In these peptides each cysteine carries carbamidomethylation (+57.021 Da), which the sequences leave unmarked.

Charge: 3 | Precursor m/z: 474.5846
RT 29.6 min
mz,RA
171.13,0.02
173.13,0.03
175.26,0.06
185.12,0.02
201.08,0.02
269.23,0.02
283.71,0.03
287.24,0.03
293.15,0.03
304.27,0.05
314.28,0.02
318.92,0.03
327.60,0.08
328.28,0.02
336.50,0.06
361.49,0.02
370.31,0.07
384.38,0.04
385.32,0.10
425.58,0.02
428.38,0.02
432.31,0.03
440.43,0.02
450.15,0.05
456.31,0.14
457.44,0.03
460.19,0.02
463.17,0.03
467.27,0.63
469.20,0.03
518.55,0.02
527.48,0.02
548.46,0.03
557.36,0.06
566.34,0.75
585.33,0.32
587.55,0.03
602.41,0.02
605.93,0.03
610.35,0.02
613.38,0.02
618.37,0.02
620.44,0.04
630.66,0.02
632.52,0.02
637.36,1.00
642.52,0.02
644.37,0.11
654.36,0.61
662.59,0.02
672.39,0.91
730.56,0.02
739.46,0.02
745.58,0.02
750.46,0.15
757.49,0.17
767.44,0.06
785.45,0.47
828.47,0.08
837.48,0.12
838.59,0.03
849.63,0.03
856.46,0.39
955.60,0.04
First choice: RLDAESLAVYER (0.99)
PTMs: none
Elemental formula: C61H100N18O21
Calculated mass: 1420.7310 Da
Cleavages seen: 9 of 11
Measured neutral mass: 1420.732 Da
Fragment assignments: 175.26 (y_1), 283.71 (y_4++), 293.15 (b_5++), 304.27 (y_2), 327.60 (b_6-H2O++), 385.32 (b_3), 456.31 (b_4), 457.44 (b_4 isotope), 467.27 (y_3), 557.36 (a_5), 566.34 (y_4), 585.33 (b_5), 637.36 (y_5), 644.37 (a_6), 654.36 (b_6-H2O), 672.39 (b_6), 750.46 (y_6), 757.49 (a_7), 767.44 (b_7-H2O), 785.45 (b_7), 828.47 (a_8), 837.48 (y_7), 838.59 (y_7 isotope), 856.46 (b_8), 955.60 (b_9)

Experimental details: Sample details: run type: fraction series; organism: Candidatus Nanohaloarchaeum antarcticus with Halorubrum lacusprofundi (enrichment co-culture); material: cells (whole cell protein extract); extract: SDS-PAGE gel slice, in-gel trypsin digest; fraction: gel slice below 52 kDa. Protein cleavage by trypsin. The instrument was Orbitrap Fusion Lumos. Fragment m/z values are accurate only to about 0.5.